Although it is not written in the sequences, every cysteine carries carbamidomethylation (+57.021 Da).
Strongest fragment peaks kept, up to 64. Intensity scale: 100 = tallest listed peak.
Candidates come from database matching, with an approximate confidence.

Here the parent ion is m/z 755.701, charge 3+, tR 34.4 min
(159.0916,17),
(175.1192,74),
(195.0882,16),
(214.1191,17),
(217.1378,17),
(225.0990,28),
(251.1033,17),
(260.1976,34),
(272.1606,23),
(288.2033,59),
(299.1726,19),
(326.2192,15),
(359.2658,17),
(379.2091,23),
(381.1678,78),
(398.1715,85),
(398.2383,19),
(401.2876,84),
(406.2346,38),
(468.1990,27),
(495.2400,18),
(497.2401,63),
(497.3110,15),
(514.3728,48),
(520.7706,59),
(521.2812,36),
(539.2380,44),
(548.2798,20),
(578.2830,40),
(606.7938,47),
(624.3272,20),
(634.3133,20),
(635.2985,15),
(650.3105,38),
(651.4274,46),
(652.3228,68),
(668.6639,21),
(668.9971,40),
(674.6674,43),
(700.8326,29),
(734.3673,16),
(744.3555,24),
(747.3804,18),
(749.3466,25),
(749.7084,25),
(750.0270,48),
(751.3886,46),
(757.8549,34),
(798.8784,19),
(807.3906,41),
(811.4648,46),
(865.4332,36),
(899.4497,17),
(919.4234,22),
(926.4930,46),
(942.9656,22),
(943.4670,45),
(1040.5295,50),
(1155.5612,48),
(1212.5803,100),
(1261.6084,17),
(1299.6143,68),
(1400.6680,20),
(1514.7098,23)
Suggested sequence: WGHSAIVNTSGN[Deamidated]NDCHIILR (0.90); or WGHSAIVNTSGNN[Deamidated]DCHIILR (0.05)
Localization is not certain.
Intensity explained: 77%
Bond coverage: 18 of 19
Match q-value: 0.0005
Protein: Phospho-2-dehydro-3-deoxyheptonate aldolase (aroG, A0A6L9JM44)
Location: 215-234
Organism: Photorhabdus laumondii
Observed mass: 2264.081 Da
Interpreted peaks, taking the likeliest candidate:
* 159.09 = imm(W)
* 175.12 = y1+
* 195.09 = int(GH)
* 214.12 = int(VN)
* 225.10 = int(HS)
* 272.16 = int(SAI)
* 288.20 = y2+
* 326.22 = y5++
* 381.17 = b3+
* 398.24 = int(AIVN)
* 401.29 = y3+
* 406.23 = y6++
* 468.20 = b4+
* 514.37 = y4+
* 520.77 = y8++
* 521.28 = y8++ iso1
* 539.24 = b5+
* 578.28 = y9++
* 606.79 = y10++
* 624.33 = a6+
* 634.31 = b6-H2O+
* 650.31 = y11++
* 651.43 = y5+
* 652.32 = b6+
* 674.67 = y18+++
* 700.83 = y12++
* 749.35 = y13-NH3++
* 750.03 = p-NH3+++
* 751.39 = b7+
* 757.85 = y13++
* 798.88 = y14-NH3++
* 807.39 = y14++
* 811.46 = y6+
* 865.43 = b8+
* 899.45 = y16++
* 926.49 = y7+
* 942.97 = y17++
* 943.47 = y17++ iso1
* 1040.53 = y8+
* 1155.56 = y9+
* 1212.58 = y10+
* 1299.61 = y11+
* 1400.67 = y12+
* 1514.71 = y13+

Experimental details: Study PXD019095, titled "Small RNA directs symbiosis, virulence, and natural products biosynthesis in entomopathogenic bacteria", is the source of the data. Organism: Photorhabdus laumondii. Digestion protease: trypsin. The mass spectrometer was Q Exactive.